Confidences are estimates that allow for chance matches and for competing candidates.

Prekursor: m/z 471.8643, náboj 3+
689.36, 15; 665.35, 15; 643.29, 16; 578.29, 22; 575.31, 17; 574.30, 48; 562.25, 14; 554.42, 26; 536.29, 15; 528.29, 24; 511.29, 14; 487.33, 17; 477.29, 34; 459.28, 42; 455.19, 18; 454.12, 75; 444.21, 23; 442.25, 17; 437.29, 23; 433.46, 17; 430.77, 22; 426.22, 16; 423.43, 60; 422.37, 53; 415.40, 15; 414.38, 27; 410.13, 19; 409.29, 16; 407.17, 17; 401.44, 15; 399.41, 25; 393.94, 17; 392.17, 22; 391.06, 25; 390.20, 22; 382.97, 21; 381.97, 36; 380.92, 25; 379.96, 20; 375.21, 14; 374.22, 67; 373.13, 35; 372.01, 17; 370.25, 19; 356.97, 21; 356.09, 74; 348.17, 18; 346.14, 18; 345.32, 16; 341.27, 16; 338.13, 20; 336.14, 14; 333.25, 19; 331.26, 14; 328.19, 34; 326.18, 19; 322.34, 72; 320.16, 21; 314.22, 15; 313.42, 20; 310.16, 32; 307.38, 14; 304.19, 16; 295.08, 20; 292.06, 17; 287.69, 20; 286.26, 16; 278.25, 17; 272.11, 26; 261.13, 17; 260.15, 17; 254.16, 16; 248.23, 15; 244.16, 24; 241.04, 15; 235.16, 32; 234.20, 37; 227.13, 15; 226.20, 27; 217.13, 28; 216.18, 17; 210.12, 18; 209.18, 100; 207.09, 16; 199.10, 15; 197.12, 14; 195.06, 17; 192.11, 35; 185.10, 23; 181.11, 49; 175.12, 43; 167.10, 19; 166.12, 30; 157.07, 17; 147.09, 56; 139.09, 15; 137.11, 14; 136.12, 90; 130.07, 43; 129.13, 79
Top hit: AHTDEPHS(+79.97)PQSK [98%]
Mods: phosphorylation on S8
Chemical formula: C55H85N18O24P
Cleavages seen: 7 of 11
Protein match: Zinc phosphodiesterase ELAC protein 2 (Elac2, Q80Y81)
Measured neutral mass: 1412.571 Da
Order taken from the database: A1-H2, D4-E5, H7-S8, P9-Q10
Labelled peaks: y1 at 147.09, y2 at 234.20, y4 at 459.28, y7^2 at 430.77, b2 at 209.18, b3 at 310.16, b6^2 at 326.18, y1-18 at 129.13, y2-18 at 216.18, y5-98 at 528.29, b4-18 at 407.17, a2 at 181.11, y7-98^2 or y6^2 at 381.97

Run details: Sample species: Mus musculus. Spectra from Orbitrap Fusion Lumos. Fragment m/z values are accurate only to about 0.5.